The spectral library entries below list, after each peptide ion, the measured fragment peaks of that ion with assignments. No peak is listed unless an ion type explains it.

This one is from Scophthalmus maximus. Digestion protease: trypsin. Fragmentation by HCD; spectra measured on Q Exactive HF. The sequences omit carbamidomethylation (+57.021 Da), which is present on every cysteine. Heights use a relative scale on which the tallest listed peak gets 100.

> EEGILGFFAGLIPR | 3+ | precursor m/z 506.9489
120.081 = 100 [Imm-F]
143.118 = 7 [int GI-28]
171.112 = 5 [int GI]
175.120 = 8 [y1]
191.118 = 4 [int FA-28]
219.112 = 3 [int FA]
241.082 = 4 [b2-18]
255.146 = 5 [y2-17]
272.173 = 15 [y2]
385.255 = 15 [y3]
411.188 = 8 [b4-18]
429.203 = 3 [b4]
498.340 = 6 [y4]
555.361 = 55 [y5]
581.290 = 6 [b6-18]
599.300 = 4 [b6]
626.401 = 33 [y6]
718.374 = 6 [a7]
746.370 = 7 [b7]
773.464 = 9 [y7]
Confidence: confident, 99%

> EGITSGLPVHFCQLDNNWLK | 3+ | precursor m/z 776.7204
110.071 = 12 [Imm-H]
120.081 = 9 [Imm-F]
129.103 = 13 [y1-18]
130.086 = 6 [y1-17]
143.118 = 8 [int GI-28]
147.113 = 12 [y1]
159.092 = 14 [Imm-W]
169.061 = 13 [b2-18]
171.076 = 9 [int TS-18]
171.113 = 5 [int GI]
187.071 = 45 [b2]
187.145 = 6 [int IT-28]
189.087 = 6 [int TS]
197.128 = 5 [int PV]
215.139 = 14 [int IT]
260.198 = 8 [y2]
272.160 = 8 [a3]
282.146 = 12 [b3-18]
300.156 = 14 [b3]
334.187 = 10 [int PVH]
383.192 = 28 [b4-18]
401.204 = 8 [b4]
446.277 = 7 [y3]
560.315 = 11 [y4]
674.362 = 13 [y5]
737.846 = 22 [y11^2+]
738.350 = 26 [y11^2+ iso1]
789.389 = 10 [y6]
827.399 = 11 [y13-17^2+]
835.910 = 79 [y13^2+]
836.407 = 100 [y13^2+ iso1]
892.454 = 11 [y14^2+]
920.963 = 34 [y15^2+]
921.461 = 49 [y15^2+ iso1]
964.480 = 53 [y16^2+]
1006.491 = 6 [y17-17^2+]
1007.000 = 10 [y17-17^2+ iso1]
1015.010 = 40 [y17^2+]
1190.560 = 9 [y9]
1191.567 = 13 [y9 iso1]
1474.676 = 9 [y11]
1475.679 = 9 [y11 iso1]
Confidence: confident, 99%

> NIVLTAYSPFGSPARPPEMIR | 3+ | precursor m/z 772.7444
136.076 = 2 [Imm-Y]
175.119 = 8 [y1]
185.165 = 5 [int IV-28]
200.139 = 84 [a2]
213.160 = 5 [int IV]
215.140 = 2 [int LT]
228.134 = 66 [b2]
296.197 = 1 [int VLT-18]
299.209 = 3 [a3]
309.192 = 1 [b3-18]
310.177 = 2 [b3-17]
314.208 = 3 [int VLT]
327.203 = 48 [b3]
419.243 = 5 [y3]
440.286 = 7 [b4]
523.324 = 4 [b5-18]
533.792 = 1 [y9^2+]
541.336 = 3 [b5]
594.361 = 5 [b6-18]
612.368 = 1 [b6]
719.367 = 2 [y13-17^2+]
727.882 = 27 [y13^2+]
742.393 = 6 [y6]
762.885 = 2 [y14-17^2+]
844.425 = 2 [y15-17^2+]
852.931 = 62 [y15^2+]
888.450 = 49 [y16^2+]
929.967 = 3 [y17-18^2+]
930.465 = 4 [y17-17^2+]
938.973 = 100 [y17^2+]
986.513 = 6 [y18-18^2+]
995.516 = 94 [y18^2+]
1036.050 = 5 [y19-18^2+]
1036.538 = 5 [y19-17^2+]
1045.054 = 74 [y19^2+]
1049.548 = 2 [y9-17]
1106.588 = 2 [b10]
1193.607 = 2 [y11-17]
1437.738 = 2 [y13-17]
Confidence: confident, 99%

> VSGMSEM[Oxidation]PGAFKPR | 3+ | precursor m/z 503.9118
120.081 = 4 [Imm-F]
158.092 = 4 [y1-17]
159.113 = 39 [a2]
161.074 = 5 [int GM-28]
169.097 = 4 [b2-18]
175.119 = 7 [y1]
187.108 = 26 [b2]
189.069 = 3 [int GM]
217.081 = 4 [int SE]
226.119 = 14 [b3-18]
244.129 = 7 [b3]
272.171 = 15 [y2]
276.100 = 6 [int SGM]
277.084 = 4 [int EM[Oxidation]]
364.117 = 7 [int SEM[Oxidation]]
386.727 = 14 [y7^2+]
400.267 = 6 [y3]
428.244 = 5 [y8-64^2+]
460.246 = 14 [y8^2+]
501.283 = 3 [int PGAFK]
524.764 = 6 [y9^2+]
536.283 = 13 [y10-64^2+]
547.335 = 9 [y4]
568.282 = 30 [y10^2+]
601.801 = 3 [y11-64^2+]
618.373 = 5 [y5]
630.314 = 18 [y12-64^2+]
633.802 = 8 [y11^2+]
653.305 = 3 [y12-18^2+]
662.312 = 28 [y12^2+]
673.830 = 23 [y13-64^2+]
675.397 = 9 [y6]
696.822 = 6 [y13-18^2+]
705.829 = 38 [y13^2+]
772.446 = 100 [y7]
855.487 = 6 [y8-64]
919.483 = 12 [y8]
1048.523 = 4 [y9]
1071.556 = 4 [y10-64]
1135.559 = 6 [y10]
Confidence: confident, 99%

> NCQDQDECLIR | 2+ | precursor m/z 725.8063
133.043 = 12 [Imm-C(cam)]
158.092 = 5 [y1-17]
175.119 = 55 [y1]
244.094 = 4 [int QD]
247.086 = 15 [a2]
258.054 = 12 [b2-17]
275.081 = 59 [b2]
288.203 = 23 [y2]
289.095 = 8 [int CQ]
386.114 = 5 [b3-17]
401.286 = 15 [y3]
403.138 = 12 [b3]
404.125 = 7 [int CQD]
501.140 = 5 [b4-17]
518.167 = 9 [b4]
561.318 = 28 [y4]
579.765 = 9 [y9-18^2+]
659.781 = 6 [y10-18^2+]
660.275 = 12 [y10-17^2+]
668.786 = 12 [y10^2+]
672.351 = 7 [y5-18]
690.359 = 36 [y5]
787.377 = 5 [y6-18]
805.387 = 51 [y6]
915.438 = 5 [y7-18]
916.422 = 17 [y7-17]
933.445 = 47 [y7]
1030.462 = 8 [y8-18]
1031.451 = 9 [y8-17]
1048.473 = 100 [y8]
1158.514 = 11 [y9-18]
1159.506 = 31 [y9-17]
1176.531 = 77 [y9]
Confidence: confident, 99%

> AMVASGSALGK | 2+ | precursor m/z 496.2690
129.102 = 10 [y1-18]
130.087 = 5 [y1-17]
143.118 = 15 [int VA-28]
147.113 = 9 [y1]
157.134 = 7 [int AL-28]
159.077 = 2 [int AS]
171.113 = 14 [int VA]
175.090 = 76 [a2]
185.129 = 3 [int AL]
203.085 = 81 [b2]
204.134 = 12 [y2]
302.153 = 21 [b3]
317.218 = 10 [y3]
373.192 = 3 [b4]
386.220 = 5 [y9-18^2+]
388.257 = 4 [y4]
475.288 = 3 [y5]
532.308 = 15 [y6]
601.332 = 3 [y7-18]
619.341 = 57 [y7]
672.371 = 7 [y8-18]
690.378 = 100 [y8]
771.439 = 4 [y9-18]
789.447 = 71 [y9]
Confidence: fairly confident, 90%